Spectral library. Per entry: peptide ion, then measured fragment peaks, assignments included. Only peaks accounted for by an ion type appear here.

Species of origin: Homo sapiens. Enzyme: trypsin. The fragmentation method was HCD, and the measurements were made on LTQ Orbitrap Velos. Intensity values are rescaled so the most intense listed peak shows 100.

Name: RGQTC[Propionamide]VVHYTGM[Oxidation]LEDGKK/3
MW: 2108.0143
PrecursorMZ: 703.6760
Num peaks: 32
110.07 100 immonium H
129.10 84 y1-H2O
130.09 18 y1-NH3
136.08 10 immonium Y
147.11 33 y1
186.12 17 internal GK
273.13 7 internal HY-CO
275.21 8 y2
301.13 6 internal HY
309.14 4 b5++
332.23 21 y3
443.24 8 b4
447.25 9 y4
476.74 36 b8++
558.27 9 b9++
608.80 9 b10++
617.28 14 b5
628.30 5 b11-H2O++
637.31 20 b11++
682.34 15 parent-CH4SO+++
688.35 14 a6
689.38 6 y6
710.83 12 b12++
716.35 34 b6
787.42 38 a7
798.39 4 b7-NH3
815.42 74 b7
829.44 10 y8-CH4SO
893.44 6 y8
930.49 17 y9-CH4SO
952.48 18 b8
994.49 8 y9
Assignment confidence: 0.90

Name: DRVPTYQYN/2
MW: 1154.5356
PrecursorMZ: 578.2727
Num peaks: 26
101.07 10 immonium Q
133.06 39 y1
136.08 100 immonium Y
171.11 1 internal PT-CO
181.10 3 internal PT-H2O
199.11 2 internal PT
255.11 8 b2-NH3
264.13 3 internal YQ-CO
272.14 10 b2
279.10 10 y2-NH3
292.13 5 internal YQ
296.12 13 y2
343.21 6 a3
354.18 3 b3-NH3
357.68 1 b6-H2O++
371.20 8 b3
490.23 3 internal PTYQ
541.31 5 a5
551.29 9 b5-H2O
569.30 25 b5
704.37 19 a6
732.37 19 b6
832.43 27 a7
860.43 30 b7
995.49 16 a8
1023.49 2 b8
Assignment confidence: 0.99